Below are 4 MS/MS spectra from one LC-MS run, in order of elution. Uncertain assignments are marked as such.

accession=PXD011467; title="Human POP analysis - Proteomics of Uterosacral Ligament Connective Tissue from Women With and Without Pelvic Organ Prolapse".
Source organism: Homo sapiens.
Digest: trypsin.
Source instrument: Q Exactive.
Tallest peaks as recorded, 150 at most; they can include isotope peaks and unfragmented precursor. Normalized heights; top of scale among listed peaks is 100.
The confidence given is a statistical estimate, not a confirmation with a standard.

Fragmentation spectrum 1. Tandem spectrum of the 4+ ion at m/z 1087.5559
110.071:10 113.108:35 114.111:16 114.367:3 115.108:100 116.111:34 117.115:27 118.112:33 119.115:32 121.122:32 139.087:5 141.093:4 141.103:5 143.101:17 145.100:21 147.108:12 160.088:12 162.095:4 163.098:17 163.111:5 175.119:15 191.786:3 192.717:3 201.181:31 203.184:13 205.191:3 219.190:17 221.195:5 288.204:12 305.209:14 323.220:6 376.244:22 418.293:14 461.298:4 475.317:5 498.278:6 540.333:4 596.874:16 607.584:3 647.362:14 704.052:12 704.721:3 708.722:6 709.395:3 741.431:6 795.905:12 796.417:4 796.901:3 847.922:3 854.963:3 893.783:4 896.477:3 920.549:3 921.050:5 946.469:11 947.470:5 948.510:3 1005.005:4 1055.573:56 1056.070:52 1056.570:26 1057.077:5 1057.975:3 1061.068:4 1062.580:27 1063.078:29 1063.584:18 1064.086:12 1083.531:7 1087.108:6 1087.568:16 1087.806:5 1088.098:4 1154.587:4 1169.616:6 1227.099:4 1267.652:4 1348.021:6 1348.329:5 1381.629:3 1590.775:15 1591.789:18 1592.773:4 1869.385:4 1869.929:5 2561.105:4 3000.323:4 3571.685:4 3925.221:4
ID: (+304.21)-AVGDK(+304.21)LPEC(+57.02)EADDGC(+57.02)PK(+304.21)PPEIAHGYVEHSVR at M+2 (prob. 90%)
Molecular formula: C167[13C]21H298N51[15N]3O59S2
Assigned peaks: 175.119: y1, 498.278: y4, 946.469: y8, 1083.531: y9, 1154.587: y10, 1267.652: y11, 1590.775: y14, 795.905: y14²⁺, 376.244: b1, 475.317: b2, 647.362: b4, 540.333: b5²⁺, 596.874: b6²⁺, 1005.005: b13²⁺, 110.071: imm(H), 305.209: tag ion, 113.108: reporter, 114.111: reporter, 115.108: reporter, 116.111: reporter, 117.115: reporter, 118.112: reporter, 119.115: reporter, 121.122: reporter, 947.470: y8 13C, 1591.789: y14 13C

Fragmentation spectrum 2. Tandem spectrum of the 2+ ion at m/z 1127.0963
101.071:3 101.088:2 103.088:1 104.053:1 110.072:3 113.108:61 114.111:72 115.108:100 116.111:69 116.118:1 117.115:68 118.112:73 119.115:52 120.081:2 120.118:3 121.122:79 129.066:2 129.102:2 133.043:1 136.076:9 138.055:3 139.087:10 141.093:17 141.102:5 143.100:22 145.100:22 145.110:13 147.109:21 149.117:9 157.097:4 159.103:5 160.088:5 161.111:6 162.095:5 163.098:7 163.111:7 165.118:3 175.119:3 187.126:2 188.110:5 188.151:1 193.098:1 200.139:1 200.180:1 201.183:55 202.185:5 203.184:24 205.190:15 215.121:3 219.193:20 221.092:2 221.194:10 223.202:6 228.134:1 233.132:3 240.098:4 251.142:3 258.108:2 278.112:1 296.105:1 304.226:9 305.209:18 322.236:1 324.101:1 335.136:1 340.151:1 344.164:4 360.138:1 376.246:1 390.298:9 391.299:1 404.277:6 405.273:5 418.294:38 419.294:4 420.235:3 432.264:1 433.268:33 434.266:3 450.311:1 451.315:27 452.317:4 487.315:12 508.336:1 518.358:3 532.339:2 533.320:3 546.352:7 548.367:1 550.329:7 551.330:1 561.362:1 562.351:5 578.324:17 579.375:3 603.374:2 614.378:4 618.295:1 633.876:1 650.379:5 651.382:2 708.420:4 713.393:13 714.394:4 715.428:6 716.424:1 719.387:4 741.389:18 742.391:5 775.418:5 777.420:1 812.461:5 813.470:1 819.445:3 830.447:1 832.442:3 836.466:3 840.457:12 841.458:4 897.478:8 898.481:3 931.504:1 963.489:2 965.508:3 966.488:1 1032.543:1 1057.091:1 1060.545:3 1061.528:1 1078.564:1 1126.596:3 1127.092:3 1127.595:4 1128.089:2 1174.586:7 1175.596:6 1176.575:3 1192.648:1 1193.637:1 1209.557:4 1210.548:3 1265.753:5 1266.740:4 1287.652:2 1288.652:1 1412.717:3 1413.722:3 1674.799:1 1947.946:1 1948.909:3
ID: (+304.21)-LC(+57.02)YVGYNIEQEQK(+304.21) at M+1 (prob. 99%)
Molecular formula: C86[13C]14H158N24[15N]2O30S
Assigned peaks: 451.315: y1, 579.375: y2, 708.420: y3, 836.466: y4, 965.508: y5, 1192.648: y7, 1412.717: y9, 418.294: b1, 578.324: b2, 741.389: b3, 840.457: b4, 897.478: b5, 1060.545: b6, 1174.586: b7, 1287.652: b8, 561.362: y2-H2O, 562.351: y2-NH3, 819.445: y4-NH3, 390.298: a1, 550.329: a2, 713.393: a3, 812.461: a4, 1032.543: a6, 1126.596: precursor²⁺, 335.136: internal-GYN, 101.071: imm(Q), 133.043: imm(C(cam)), 136.076: imm(Y), 113.108: reporter, 114.111: reporter, 115.108: reporter, 116.111: reporter, 116.118: reporter, 117.115: reporter, 118.112: reporter, 119.115: reporter, 120.118: reporter, 121.122: reporter, 391.299: a1 13C, 419.294: b1 13C, 452.317: y1 13C, 551.330: a2 13C, 714.394: a3 13C, 742.391: b3 13C, 813.470: a4 13C, 841.458: b4 13C, 898.481: b5 13C, 1127.092: precursor²⁺ 13C, 1127.595: precursor²⁺ 13C2, 1128.089: precursor²⁺ 13C3, 1175.596: b7 13C, 1288.652: b8 13C, 1413.722: y9 13C

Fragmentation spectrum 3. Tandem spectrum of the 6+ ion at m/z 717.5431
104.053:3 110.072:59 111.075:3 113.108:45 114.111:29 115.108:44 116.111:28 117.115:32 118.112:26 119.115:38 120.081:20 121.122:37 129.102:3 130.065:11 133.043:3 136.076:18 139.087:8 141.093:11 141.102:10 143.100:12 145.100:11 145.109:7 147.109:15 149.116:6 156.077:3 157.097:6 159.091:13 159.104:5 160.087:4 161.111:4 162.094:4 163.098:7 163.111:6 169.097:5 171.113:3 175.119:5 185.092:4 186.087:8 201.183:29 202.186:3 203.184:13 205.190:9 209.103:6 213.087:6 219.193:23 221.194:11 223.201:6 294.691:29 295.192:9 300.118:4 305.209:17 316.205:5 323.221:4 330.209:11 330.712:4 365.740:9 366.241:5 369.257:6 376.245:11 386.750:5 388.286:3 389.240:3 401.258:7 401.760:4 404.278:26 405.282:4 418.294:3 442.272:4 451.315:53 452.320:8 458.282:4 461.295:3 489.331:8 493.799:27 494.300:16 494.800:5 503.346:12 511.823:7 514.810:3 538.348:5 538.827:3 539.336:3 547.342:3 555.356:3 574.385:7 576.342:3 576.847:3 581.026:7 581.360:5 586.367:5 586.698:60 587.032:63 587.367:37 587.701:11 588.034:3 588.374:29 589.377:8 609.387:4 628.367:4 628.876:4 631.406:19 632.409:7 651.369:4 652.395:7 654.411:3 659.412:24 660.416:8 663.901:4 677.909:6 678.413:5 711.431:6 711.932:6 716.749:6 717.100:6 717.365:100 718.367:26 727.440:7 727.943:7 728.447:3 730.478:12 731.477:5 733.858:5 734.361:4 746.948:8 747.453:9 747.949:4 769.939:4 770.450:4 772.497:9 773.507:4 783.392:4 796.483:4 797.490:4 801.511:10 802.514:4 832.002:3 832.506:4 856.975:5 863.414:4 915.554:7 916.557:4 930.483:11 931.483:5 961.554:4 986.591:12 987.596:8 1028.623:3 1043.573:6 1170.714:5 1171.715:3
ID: (+304.21)-AFQYVETHGEVC(+57.02)PANWTPDSPTIK(+304.21)PSPAASK(+304.21) at M+2 (prob. 60%); alternatively (+304.21)-AFQYVETHGEVC(+57.02)PAN(+0.98)WTPDSPTIK(+304.21)PSPAASK(+304.21) at M+1 (prob. 10%)
Assigned peaks under the best match: 451.315: y1, 538.348: y2, 609.387: y3, 389.240: y5²⁺, 961.554: y7, 376.245: b1, 651.369: b3, 733.858: b10²⁺, 783.392: b11²⁺, 863.414: b12²⁺, 110.072: imm(H), 133.043: imm(C(cam)), 136.076: imm(Y), 159.091: imm(W), 305.209: tag ion, 113.108: reporter, 114.111: reporter, 115.108: reporter, 116.111: reporter, 117.115: reporter, 118.112: reporter, 119.115: reporter, 121.122: reporter, 111.075: imm(H) 13C, 452.320: y1 13C, 734.361: b10²⁺ 13C

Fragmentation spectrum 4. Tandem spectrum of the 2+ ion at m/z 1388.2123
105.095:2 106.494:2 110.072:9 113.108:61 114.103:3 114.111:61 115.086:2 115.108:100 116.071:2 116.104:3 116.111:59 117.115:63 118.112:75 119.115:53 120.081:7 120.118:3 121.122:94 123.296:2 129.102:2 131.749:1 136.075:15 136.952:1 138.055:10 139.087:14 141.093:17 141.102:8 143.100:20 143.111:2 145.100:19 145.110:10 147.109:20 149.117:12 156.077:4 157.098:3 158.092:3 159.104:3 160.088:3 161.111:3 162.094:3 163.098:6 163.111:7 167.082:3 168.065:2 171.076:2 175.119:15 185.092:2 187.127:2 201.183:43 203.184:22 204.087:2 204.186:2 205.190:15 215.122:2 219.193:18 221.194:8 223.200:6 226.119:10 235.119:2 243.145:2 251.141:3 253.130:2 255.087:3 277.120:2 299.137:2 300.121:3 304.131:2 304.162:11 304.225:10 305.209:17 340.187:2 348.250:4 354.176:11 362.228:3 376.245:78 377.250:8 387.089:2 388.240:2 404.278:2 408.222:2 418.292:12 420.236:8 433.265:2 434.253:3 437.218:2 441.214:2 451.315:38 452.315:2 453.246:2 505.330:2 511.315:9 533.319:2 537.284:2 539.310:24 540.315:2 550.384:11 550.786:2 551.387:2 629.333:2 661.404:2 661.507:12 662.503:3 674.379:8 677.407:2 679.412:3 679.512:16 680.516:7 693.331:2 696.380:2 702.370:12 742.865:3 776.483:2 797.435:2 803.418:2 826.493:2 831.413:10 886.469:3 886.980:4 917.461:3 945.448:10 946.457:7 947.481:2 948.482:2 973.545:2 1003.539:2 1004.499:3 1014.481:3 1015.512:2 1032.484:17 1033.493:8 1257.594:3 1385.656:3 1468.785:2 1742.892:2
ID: (+304.21)-AYYENSPQQVFSTEFEVK(+304.21) at M+1 (prob. 99%)
Molecular formula: C113[13C]14H188N28[15N]2O39
Assigned peaks: 451.315: y1, 550.384: y2, 826.493: y4, 1742.892: y12, 376.245: b1, 539.310: b2, 702.370: b3, 831.413: b4, 945.448: b5, 1032.484: b6, 1257.594: b8, 1385.656: b9, 661.404: y3-H2O, 1014.481: b6-H2O, 348.250: a1, 511.315: a2, 674.379: a3, 803.418: a4, 917.461: a5, 354.176: internal-PQQ, 136.075: imm(Y), 305.209: tag ion, 113.108: reporter, 114.103: reporter, 114.111: reporter, 115.108: reporter, 116.104: reporter, 116.111: reporter, 117.115: reporter, 118.112: reporter, 119.115: reporter, 120.118: reporter, 121.122: reporter, 377.250: b1 13C, 452.315: y1 13C, 540.315: b2 13C, 551.387: y2 13C, 946.457: b5 13C, 1033.493: b6 13C